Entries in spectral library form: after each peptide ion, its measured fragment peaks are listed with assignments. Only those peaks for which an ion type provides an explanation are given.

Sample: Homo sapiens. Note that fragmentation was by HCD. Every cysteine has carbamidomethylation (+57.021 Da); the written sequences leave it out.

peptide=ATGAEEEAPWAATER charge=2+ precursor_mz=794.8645
155.08 4 b2-H2O
173.09 4 b2
175.12 5 y1
201.09 4 internal AE
212.10 13 b3-H2O
230.11 8 b3
258.11 4 internal GAE
259.09 5 internal EE
273.16 6 a4
301.15 6 b4
304.16 2 y2
330.13 5 internal AEE
355.17 2 internal APW
359.16 3 internal TGAE
405.21 7 y3
412.18 5 b5-H2O
415.71 2 y7++
430.19 4 b5
476.25 8 y4
541.22 4 b6-H2O
547.28 10 y5
559.23 2 b6
670.27 4 b7-H2O
688.28 5 b7
733.36 5 y6
741.31 5 b8-H2O
759.32 6 b8
830.41 100 y7
901.45 44 y8
1030.49 27 y9
1159.54 26 y10
1288.59 14 y11
1416.64 5 y13
ID confidence: 99%

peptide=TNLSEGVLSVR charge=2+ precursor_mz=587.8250
175.12 9 y1
198.09 4 b2-H2O
199.07 6 b2-NH3
201.12 4 internal LS
216.10 100 b2
274.19 6 y2
311.17 5 b3-H2O
312.16 4 b3-NH3
329.18 19 b3
361.22 21 y3
398.20 5 b4-H2O
399.19 7 b4-NH3
416.21 4 b4
474.30 33 y4
527.25 4 b5-H2O
573.37 9 y5
630.39 61 y6
759.44 45 y7
828.46 5 y8-H2O
846.47 93 y8
959.55 48 y9
ID confidence: 99%

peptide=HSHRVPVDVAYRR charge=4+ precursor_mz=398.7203
110.07 100 immonium H
112.09 7 immonium R-NH3
136.08 20 immonium Y
175.12 26 y1
225.10 11 b2
251.12 9 b4-NH3++
259.63 9 b4++
332.70 78 y5++
390.21 6 y6++
394.22 18 prec-H2O++++
394.47 12 prec-NH3++++
455.74 8 b8-H2O++
456.59 18 y11+++
464.74 18 b8++
477.26 10 y3-NH3
485.60 50 y12+++
488.27 27 y8++
537.81 9 y9++
548.29 10 y4-NH3
565.32 5 y4
ID confidence: 99%

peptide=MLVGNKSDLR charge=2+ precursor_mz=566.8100
175.12 16 y1
217.14 68 a2
245.13 36 b2
288.20 100 y2
395.22 7 y7++
444.75 33 y8++
490.27 9 y4
501.29 10 y9++
618.36 9 y5
732.41 10 y6
772.40 5 y7-NH3
789.42 60 y7
845.41 27 b8
871.47 3 y8-NH3
888.49 52 y8
1001.58 6 y9
ID confidence: 90%

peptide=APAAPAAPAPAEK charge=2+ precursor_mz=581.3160
129.10 3 y1-H2O
130.09 4 y1-NH3
141.10 27 a2
147.11 3 y1
169.10 64 b2
222.12 14 b3-H2O
240.13 100 b3
276.15 4 y2
283.18 34 a4
298.14 7 internal PAE
311.17 33 b4
408.22 7 b5
426.23 14 y9++
444.24 51 y4
466.23 5 internal PAPAE
612.33 58 y6
683.37 15 y7
754.41 5 y8
851.46 72 y9
922.49 5 y10
ID confidence: 99%